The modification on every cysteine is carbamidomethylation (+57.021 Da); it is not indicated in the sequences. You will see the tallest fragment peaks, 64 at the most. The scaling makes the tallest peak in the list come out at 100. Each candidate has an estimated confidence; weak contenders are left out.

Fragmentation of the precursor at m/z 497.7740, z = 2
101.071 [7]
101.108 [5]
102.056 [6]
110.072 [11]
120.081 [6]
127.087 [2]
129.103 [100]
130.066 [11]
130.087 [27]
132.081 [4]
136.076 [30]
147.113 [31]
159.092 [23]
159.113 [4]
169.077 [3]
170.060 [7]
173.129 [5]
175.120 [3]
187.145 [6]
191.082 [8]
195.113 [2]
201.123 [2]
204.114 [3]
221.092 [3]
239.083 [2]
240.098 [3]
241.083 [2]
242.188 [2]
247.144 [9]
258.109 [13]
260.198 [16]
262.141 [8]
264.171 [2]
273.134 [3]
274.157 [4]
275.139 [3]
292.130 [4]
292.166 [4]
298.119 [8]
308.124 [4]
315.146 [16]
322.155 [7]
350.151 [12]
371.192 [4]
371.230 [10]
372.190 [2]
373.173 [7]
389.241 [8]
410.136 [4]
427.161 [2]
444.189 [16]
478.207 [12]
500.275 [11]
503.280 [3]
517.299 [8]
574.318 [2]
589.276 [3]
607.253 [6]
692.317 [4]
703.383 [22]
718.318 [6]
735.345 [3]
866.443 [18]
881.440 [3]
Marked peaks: [(147.113, "y1+ +K"), (260.198, "y2+ +L"), (389.241, "y3+ +E"), (517.299, "y4+ +Q"), (703.383, "y5+ +W"), (866.443, "y6+ +Y"), (292.166, "b2+ +KY"), (735.345, "b5+ +WQE"), (129.103, "y1-H2O+"), (130.087, "y1-NH3+"), (242.188, "y2-H2O+"), (371.230, "y3-H2O+"), (500.275, "y4-NH3+"), (274.157, "b2-H2O+"), (275.139, "b2-NH3+"), (589.276, "b4-NH3+"), (718.318, "b5-NH3+"), (101.108, "a1+"), (264.171, "a2+"), (240.098, "internal QE-H2O"), (258.109, "internal QE"), (315.146, "internal WQ"), (322.155, "internal YW-CO"), (350.151, "internal YW"), (371.192, "internal QEL"), (444.189, "internal WQE"), (478.207, "internal YWQ"), (607.253, "internal YWQE"), (101.071, "Q immonium"), (102.056, "E immonium"), (136.076, "Y immonium"), (159.092, "W immonium")]
First choice: KYWQELK [high]
PTMs: none
Chemical formula: C48H71N11O12
Share of listed intensity explained: 75%
Backbone bonds with an ion: 6 of 6
Stretches of unproven order: none

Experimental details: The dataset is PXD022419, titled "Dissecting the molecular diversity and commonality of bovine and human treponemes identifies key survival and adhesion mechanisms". Conditions of this sample: material: cell pellet. Proteins were subjected to digestion with trypsin. MS instrument: Q Exactive.